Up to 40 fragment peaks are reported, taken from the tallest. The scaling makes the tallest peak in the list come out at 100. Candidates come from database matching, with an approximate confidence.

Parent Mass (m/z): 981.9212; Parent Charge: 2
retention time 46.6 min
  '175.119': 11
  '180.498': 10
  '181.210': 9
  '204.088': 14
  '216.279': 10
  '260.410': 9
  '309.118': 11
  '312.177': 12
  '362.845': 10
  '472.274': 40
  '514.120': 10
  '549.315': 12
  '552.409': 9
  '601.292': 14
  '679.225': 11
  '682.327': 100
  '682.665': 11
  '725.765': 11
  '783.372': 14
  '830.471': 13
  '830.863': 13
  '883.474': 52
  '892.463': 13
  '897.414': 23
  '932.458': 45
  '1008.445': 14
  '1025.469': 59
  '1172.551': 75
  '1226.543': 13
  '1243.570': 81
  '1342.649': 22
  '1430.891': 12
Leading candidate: GGDSGSC[Carbamidomethyl]VAFQNTPGSEHR
Match probability: 99%
Other candidates: none found
Modifications: carbamidomethylation on C7; Matched intensity: 55%; Cleavages seen: 9 of 18; Source protein: Lamina-associated polypeptide 2, isoforms alpha/zeta (Tmpo, Q61033); Position in protein: 437-455; Organism: Mus musculus; Measured neutral mass: 1961.828 Da; Order taken from the database: G1-C7, P14-E17
Assignments: 175.119 = y1 +R | 312.177 = y2 +H | 682.327 = y6 | 783.372 = y7 +T | 897.414 = y8 +N | 1025.469 = y9 +Q | 1172.551 = y10 +F | 1243.570 = y11 +A | 1342.649 = y12 +V | 1008.445 = y9-NH3 | 1226.543 = y11-NH3

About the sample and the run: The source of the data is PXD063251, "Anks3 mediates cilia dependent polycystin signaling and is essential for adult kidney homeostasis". Species sampled: Mus musculus. Recorded for this sample: strain: Pkd1 flox/flox; Pax8rtTA; TetOCre; material: primary kidney cell culture; extract: anti-Anks3 immunoprecipitate, 75 kDa gel band. Proteolytic enzyme: trypsin. Spectra were acquired on Q Exactive Plus.